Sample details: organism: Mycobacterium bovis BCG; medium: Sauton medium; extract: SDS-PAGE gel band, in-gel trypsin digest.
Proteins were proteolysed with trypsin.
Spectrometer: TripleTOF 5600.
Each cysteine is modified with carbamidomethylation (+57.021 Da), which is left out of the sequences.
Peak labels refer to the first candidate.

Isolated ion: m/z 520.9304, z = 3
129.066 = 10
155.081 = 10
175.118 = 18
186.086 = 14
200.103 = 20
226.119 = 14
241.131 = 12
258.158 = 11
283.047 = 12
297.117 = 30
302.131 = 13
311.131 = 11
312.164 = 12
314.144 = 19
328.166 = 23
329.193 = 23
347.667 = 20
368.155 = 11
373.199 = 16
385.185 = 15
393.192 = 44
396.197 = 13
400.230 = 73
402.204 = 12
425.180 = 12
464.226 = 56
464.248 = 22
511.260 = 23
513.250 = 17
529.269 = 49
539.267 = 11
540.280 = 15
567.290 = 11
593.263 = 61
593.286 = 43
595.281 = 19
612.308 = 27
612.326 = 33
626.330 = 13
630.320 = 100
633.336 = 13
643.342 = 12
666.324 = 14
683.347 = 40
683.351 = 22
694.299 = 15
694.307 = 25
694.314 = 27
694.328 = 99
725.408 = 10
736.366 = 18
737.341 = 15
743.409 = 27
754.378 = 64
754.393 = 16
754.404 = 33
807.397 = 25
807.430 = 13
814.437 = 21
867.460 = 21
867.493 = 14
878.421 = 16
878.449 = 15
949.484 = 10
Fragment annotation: y6-CH4SO = 630.320; y4-CH4SO = 400.230; b9 = 754.378; y5 = 593.263; y4 = 464.226; y5-CH4SO = 529.269; y3 = 393.192; b8 = 683.347; b7 = 612.308; y7-CH4SO = 743.409; y6 = 694.314; y7 = 807.397; y3-CH4SO = 329.193; b4 = 328.166; y8-CH4SO = 814.437; b10 = 867.460; b3 = 200.103; y6++ = 347.667; int. QGQ = 314.144; b7-NH3 = 595.281; y1 = 175.118; b9-H2O = 736.366; b6 = 513.250; b5 = 385.185; y8 = 878.449; b8-NH3 = 666.324; y2-CH4SO = 258.158; b5-NH3 = 368.155; b4-NH3 = 311.131; y9 = 949.484; b2 = 129.066
Match: AGAQGQVAAITEAAM(ox)R, high, 99%
Molecular formula: C63H109N21O23S | Mass error: -2.1 ppm | Intensity explained: 59%